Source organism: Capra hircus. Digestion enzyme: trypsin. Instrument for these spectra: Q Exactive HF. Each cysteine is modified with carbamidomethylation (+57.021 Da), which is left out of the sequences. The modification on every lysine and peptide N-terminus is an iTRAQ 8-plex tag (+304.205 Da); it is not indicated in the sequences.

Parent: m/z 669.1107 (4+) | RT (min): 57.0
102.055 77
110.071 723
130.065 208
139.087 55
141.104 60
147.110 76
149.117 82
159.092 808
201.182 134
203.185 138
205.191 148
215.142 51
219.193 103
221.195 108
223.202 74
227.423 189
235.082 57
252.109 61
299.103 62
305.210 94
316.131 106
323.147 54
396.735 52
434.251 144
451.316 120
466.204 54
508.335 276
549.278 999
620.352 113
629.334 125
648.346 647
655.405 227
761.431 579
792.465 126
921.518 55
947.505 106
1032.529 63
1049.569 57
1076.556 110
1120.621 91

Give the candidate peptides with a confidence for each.
EDVIWELLNHAQEHFGK
How sure: almost certain, 99%
Other candidates: none close

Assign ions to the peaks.
imm E (102.055); imm H (110.071); imm W (159.092); internal NH (252.109); whole tag (305.210); internal NHA (323.147); y4(2+) (396.735); b1 (434.251); y1 (451.316); internal HAQE (466.204); y2 (508.335); b2 (549.278); a3 (620.352); y8(2+) (629.334); b3 (648.346); y3 (655.405); b4 (761.431); y4 (792.465); y5 (921.518); b5 (947.505); y6-NH3 (1032.529); y6 (1049.569); b6 (1076.556); y7 (1120.621)

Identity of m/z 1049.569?
Ion: y6. m/z: 1049.569. Corresponds to the last 6 residues (QEHFGK), charge 1+.